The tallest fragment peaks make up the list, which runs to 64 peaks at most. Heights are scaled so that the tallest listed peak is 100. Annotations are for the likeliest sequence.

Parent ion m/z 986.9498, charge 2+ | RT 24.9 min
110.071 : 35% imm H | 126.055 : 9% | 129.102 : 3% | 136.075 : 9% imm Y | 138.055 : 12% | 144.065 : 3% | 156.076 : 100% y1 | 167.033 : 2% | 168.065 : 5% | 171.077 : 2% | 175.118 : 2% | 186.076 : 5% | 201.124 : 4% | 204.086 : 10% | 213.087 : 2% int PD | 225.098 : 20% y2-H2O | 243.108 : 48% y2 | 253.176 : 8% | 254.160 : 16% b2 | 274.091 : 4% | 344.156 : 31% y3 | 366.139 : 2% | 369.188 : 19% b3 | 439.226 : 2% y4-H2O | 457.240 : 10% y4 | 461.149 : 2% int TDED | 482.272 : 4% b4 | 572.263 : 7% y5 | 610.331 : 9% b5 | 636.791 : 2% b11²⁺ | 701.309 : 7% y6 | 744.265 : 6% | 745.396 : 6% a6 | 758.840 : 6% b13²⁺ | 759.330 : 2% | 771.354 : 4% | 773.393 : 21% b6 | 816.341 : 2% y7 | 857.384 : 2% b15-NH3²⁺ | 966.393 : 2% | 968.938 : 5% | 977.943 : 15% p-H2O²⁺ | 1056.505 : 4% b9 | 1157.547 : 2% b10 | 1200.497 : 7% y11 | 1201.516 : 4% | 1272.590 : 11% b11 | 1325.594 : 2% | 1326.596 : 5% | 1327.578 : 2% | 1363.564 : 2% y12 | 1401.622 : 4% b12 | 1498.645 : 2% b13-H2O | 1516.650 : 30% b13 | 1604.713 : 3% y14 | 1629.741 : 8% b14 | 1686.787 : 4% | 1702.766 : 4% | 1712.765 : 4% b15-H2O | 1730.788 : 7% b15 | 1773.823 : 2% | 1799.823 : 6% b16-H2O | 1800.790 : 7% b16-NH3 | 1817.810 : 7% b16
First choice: RPDIQYPDATDEDITSH
Assignment confidence: 99%
Mods: none | Chemical formula: C83H125N23O33 | Precursor error: +2.0 ppm | Explained intensity: 81% | Cleavages seen: 13 of 16 | Source protein: Osteopontin (SPP1, P10451) | Location: 176-192 | Precursor neutral mass: 1971.885 Da | Residues the ladder does not order: R1-P2, P7-A9

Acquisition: The sample was sourced from Homo sapiens. Sample conditions: material: urine; clinical group: healthy; extract: protein fraction (ultrafiltration retentate, digested); fraction: fraction 6; method: LC-MS/MS, Q Exactive. Fragmentation used: HCD.